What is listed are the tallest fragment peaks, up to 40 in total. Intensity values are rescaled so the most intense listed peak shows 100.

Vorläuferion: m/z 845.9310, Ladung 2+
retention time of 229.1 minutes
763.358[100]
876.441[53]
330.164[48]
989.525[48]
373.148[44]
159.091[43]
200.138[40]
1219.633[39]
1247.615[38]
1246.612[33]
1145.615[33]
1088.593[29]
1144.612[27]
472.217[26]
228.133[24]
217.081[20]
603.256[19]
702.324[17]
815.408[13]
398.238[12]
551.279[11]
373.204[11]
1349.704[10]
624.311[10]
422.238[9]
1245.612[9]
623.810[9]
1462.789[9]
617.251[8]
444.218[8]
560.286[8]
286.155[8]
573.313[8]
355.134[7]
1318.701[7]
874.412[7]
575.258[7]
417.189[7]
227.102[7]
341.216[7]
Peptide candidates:
1. ADWVMVLLPDEFQK (prob. 99%)
Modified residues: none; Formula: C79H119N17O22S; Monoisotopic mass: 1689.8436 Da; Mass error: +2.3 ppm; Measured neutral mass: 1689.847 Da; Order not shown by the fragments: A1-W3, P9-D10, F12-K14
Peak assignments: y3 at 422.238, y4 at 551.279, y6 at 763.358, y7 at 876.441, y8 at 989.525, y9 at 1088.593, y10 at 1219.633, y11 at 1318.701, b3 at 373.148, b4 at 472.217, b5 at 603.256, b6 at 702.324, b7 at 815.408, b3-H2O at 355.134, a5 at 575.258, int(WV) at 286.155, int(PDEFQ) at 617.251, immonium W at 159.091

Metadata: The sample: organism: Synechococcus; treatment: cyanophage infection. Proteins were cut into peptides with trypsin. Setup: Q Exactive, HCD.